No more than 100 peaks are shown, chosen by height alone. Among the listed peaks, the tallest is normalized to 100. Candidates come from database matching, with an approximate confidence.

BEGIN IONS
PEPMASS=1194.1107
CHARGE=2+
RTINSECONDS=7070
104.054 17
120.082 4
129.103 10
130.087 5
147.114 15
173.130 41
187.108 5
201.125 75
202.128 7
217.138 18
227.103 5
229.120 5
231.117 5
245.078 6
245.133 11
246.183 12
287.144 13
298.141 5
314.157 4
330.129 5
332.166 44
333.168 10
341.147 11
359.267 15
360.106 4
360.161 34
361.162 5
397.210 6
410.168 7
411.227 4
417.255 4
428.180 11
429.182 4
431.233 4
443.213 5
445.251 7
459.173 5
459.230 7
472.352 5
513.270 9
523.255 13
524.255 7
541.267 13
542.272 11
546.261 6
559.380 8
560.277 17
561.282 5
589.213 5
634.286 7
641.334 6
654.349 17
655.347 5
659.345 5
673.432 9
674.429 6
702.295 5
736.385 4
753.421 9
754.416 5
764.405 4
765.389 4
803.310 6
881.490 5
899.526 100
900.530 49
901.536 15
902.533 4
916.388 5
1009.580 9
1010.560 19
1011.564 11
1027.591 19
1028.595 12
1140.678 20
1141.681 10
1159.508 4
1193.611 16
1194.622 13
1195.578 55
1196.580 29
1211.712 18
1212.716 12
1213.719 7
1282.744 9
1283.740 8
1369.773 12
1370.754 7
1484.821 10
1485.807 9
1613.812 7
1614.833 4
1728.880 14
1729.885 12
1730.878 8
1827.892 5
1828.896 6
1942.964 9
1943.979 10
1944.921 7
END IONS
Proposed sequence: TVMIDVDEDSAALQPENSIIVK
ID confidence: 99%
Mods: none
Elemental formula: C102H171N25O38S
Mass error: +5.5 ppm
Share of listed intensity explained: 74%
Backbone bonds with an ion: 18 of 21
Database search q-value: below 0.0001
Protein match: Mitochondrial import inner membrane translocase subunit TIM50 (TIM50, Q59W44)
Residues: 285-306
Taxon: Candida albicans
Observed mass: 2386.207 Da
Stretches of unproven order: T1-V2, D7-E8, P15-E16
Peak annotations: y1 147.11; y2 246.18; y3 359.27; y4 472.35; y5 559.38; y6 673.43; y8 899.53; y9 1027.59; y10 1140.68; y11 1211.71; y12 1282.74; y13 1369.77; y14 1484.82; y16 1728.88; y18 1942.96; b2 201.13; b3 332.17; b4 445.25; b5 560.28; b6 659.35; y1-H2O 129.10; y1-NH3 130.09; y9-H2O 1009.58; y9-NH3 1010.56; b3-H2O 314.16; b6-H2O 641.33; a2 173.13; a4 417.26; internal-MI-CO 217.14; internal-PE 227.10; internal-ID 229.12; internal-VM 231.12; internal-DE 245.08; internal-MI 245.13; internal-DVD 330.13; internal-PEN 341.15; internal-DED 360.11; internal-MID 360.16; internal-PENS 428.18; internal-DVDE 459.17; internal-VMID 459.23; internal-PENSI 541.27; internal-PENSII 654.35; imm(M) 104.05; b2 iso1 202.13; b3 iso1 333.17; internal-MID iso1 361.16; internal-PENS iso1 429.18; b5 iso1 561.28; internal-PENSII iso1 655.35; y6 iso1 674.43; y8 iso1 900.53; y8 iso2 901.54; y8 iso3 902.53; y9-NH3 iso1 1011.56; y9 iso1 1028.60; y10 iso1 1141.68; y11 iso1 1212.72; y11 iso2 1213.72; y12 iso1 1283.74; y16 iso1 1729.89; y16 iso2 1730.88; y18 iso1 1943.98

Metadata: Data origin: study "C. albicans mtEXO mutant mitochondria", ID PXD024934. The biological material was derived from Candida albicans. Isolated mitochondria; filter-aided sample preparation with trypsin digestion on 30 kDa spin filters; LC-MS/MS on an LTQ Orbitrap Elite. Experimental condition: material: isolated mitochondria; extract: FASP trypsin digest. Proteolysis: trypsin. Measured on LTQ Orbitrap Elite (HCD).